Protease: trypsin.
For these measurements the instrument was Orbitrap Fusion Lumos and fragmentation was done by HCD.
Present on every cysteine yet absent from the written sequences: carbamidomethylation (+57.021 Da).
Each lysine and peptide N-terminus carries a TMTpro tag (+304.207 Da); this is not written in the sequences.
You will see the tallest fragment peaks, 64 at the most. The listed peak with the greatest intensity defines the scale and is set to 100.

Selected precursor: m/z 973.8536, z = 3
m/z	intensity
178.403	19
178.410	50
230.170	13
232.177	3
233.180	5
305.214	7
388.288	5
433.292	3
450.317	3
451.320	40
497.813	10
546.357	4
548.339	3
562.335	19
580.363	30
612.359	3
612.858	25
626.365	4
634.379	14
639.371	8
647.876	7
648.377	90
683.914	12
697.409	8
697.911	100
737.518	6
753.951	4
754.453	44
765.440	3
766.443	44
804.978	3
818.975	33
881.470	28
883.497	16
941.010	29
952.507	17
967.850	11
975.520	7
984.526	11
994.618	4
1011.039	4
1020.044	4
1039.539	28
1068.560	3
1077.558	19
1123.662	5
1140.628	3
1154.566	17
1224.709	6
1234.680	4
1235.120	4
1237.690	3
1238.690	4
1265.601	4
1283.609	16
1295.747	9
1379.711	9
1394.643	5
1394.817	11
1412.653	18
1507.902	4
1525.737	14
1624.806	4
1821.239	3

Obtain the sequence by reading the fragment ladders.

Since the precursor at m/z 973.8536 has charge 3+, its neutral mass is 2918.539 Da.

y series, read from the C-terminus, beginning at water plus a proton (19.018):
y1 451.320: +432.302 = K(+304.21)
y2 580.363: +129.043 = E
y3 766.443: +186.080 = W
y4 881.470: +115.027 = D
y5 952.507: +71.037 = A
y6 1039.539: +87.032 = S
y7 1154.566: +115.027 = D
y8 1283.609: +129.043 = E
y9 1412.653: +129.044 = E
y10 1525.737: +113.084 = L/I
y11 1624.806: +99.069 = V
Delta mass, final y ion to intact peptide (MH+): 1294.74 = residues not identified by this step

For the b series, read from the N-terminus and start from a proton (1.007):
b1 737.518: +736.511 = K(+304.21) with the terminal +304.21
b3 994.618: +257.100 = a gap (could be A + W, or C(+57.02) + P, or E + Q, in either order)
b4 1123.662: +129.044 = E
b5 1224.709: +101.047 = T
b6 1295.747: +71.038 = A
b7 1394.817: +99.070 = V
b8 1507.902: +113.085 = L/I

These singly charged ions give only part of the sequence: K{257.100}ETAVLEEDSADWEK. Each L may be isoleucine.

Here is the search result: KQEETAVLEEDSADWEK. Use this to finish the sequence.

QE weighs 257.101, for the gap of 257.100.
Its calculated mass is 2918.533 Da, and the precursor gives 2918.539.

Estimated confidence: high
Peak annotations: 451.320: y1, 580.363: y2, 766.443: y3, 881.470: y4, 952.507: y5, 1039.539: y6, 1154.566: y7, 1283.609: y8, 1412.653: y9, 1525.737: y10, 1624.806: y11, 737.518: b1, 433.292: b2²⁺, 994.618: b3, 497.813: b3²⁺, 1123.662: b4, 562.335: b4²⁺, 1224.709: b5, 612.858: b5²⁺, 1295.747: b6, 648.377: b6²⁺, 1394.817: b7, 697.911: b7²⁺, 1507.902: b8, 754.453: b8²⁺, 818.975: b9²⁺, 883.497: b10²⁺, 941.010: b11²⁺, 984.526: b12²⁺, 1020.044: b13²⁺, 1077.558: b14²⁺, 1235.120: b16²⁺, 1265.601: y8-H2O, 1394.643: y9-H2O, 639.371: b6-H2O²⁺, 975.520: b12-H2O²⁺, 1011.039: b13-H2O²⁺, 1068.560: b14-H2O²⁺, 967.850: precursor-H2O³⁺, 305.214: intact tag